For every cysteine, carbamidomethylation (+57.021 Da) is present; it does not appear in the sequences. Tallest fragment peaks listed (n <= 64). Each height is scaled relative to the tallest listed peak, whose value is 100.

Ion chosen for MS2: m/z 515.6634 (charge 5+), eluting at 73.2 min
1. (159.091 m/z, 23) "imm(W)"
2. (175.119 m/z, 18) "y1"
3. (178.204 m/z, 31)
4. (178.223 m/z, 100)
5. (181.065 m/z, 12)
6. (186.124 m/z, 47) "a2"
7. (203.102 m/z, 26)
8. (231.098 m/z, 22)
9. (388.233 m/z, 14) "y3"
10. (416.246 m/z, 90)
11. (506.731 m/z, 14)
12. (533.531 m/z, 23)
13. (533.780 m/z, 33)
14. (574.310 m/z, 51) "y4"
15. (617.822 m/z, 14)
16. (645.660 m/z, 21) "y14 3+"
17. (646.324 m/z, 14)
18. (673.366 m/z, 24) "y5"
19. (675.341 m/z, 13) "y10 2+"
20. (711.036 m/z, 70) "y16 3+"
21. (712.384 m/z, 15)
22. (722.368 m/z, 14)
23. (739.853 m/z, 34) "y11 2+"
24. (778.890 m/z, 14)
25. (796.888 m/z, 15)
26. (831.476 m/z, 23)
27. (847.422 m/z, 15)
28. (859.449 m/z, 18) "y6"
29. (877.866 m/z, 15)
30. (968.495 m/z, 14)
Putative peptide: NVTEPVK(gg)TLEEHSHWVWNVR
Estimated probability: 0.90
Modifications: a diglycine remnant of ubiquitin on K7
Matched intensity: 40%
Bond coverage: 9 of 19
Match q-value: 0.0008
Residues whose order the peaks leave open: N1-E4, P5-V6, K7-L9, E11-H14, N18-V19

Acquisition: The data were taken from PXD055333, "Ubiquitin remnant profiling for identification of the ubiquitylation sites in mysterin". Organism of origin: Homo sapiens. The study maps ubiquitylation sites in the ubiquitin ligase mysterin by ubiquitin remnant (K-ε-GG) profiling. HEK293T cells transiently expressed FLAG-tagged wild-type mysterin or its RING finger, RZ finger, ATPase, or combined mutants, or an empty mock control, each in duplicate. Proteolysis: trypsin. These are HCD spectra acquired on Orbitrap Fusion Lumos.